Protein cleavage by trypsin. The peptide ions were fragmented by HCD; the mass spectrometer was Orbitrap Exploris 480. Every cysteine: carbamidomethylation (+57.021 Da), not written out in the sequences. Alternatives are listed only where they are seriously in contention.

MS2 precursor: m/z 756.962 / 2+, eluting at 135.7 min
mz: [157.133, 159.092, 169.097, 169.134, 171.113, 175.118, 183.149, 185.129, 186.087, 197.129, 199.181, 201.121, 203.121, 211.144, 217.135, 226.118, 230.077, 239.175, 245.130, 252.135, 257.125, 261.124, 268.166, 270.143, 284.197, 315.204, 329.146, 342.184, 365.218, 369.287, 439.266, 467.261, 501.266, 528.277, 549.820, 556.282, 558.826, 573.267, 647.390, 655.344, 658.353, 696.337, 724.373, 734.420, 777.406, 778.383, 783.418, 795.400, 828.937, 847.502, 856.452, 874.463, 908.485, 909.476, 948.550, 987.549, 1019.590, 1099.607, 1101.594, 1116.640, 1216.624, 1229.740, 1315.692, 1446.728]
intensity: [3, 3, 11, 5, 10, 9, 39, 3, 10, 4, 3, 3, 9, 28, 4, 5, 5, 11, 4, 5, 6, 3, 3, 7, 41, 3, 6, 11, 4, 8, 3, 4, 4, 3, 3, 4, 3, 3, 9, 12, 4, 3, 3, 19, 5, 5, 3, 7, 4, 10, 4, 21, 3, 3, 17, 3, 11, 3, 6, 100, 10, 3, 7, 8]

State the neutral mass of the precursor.
1511.909 Da, from (m/z − 1.00728) × 2.

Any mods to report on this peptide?
The answer is no.

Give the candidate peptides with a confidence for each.
LGLLPATISPYVIR
Reliability: firm
Competing matches: none

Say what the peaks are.
y(10)	1116.640
b(3)	284.197
LP-28 internal	183.149
LP internal	211.144
y(6)	734.420
y(8)	948.550
PA internal	169.097
y(9)	1019.590
b(2)	171.113
y(7)	847.502
y(5)	647.390
y(1)	175.118
PAT internal	270.143
PAT-18 internal	252.135
PY internal	261.124
y(10)^2	558.826
IS internal	201.121
y(10)-18^2	549.820
y(10)-17	1099.607

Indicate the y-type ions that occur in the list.
y1, y5, y6, y7, y8, y9 and y10.

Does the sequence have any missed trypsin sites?
The peptide contains none.

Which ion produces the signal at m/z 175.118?
The ion observed at m/z 175.118 is y(1). It represents the last residue (R), charge 1+.